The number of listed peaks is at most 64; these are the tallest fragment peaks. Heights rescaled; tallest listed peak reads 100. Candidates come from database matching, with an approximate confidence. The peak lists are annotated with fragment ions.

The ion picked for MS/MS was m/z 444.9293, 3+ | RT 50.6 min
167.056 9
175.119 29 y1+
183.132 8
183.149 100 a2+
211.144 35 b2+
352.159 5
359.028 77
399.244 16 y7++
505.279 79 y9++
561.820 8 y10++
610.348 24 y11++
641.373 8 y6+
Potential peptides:
1) IPLPDRPGQLAR (almost certain)
Elemental formula: C59H101N19O16; Calculated monoisotopic mass: 1331.7674 Da; Mass error: -1.0 ppm; Intensity explained: 75%; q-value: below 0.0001; Measured neutral mass: 1331.766 Da; Order taken from the database: P4-D5, P7-A11

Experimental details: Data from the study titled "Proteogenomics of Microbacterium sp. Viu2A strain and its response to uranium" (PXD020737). Sample from Microbacterium sp. Recorded for this sample: strain: Viu2A. Proteins were digested with trypsin. The experiment used Q Exactive HF as its mass spectrometer.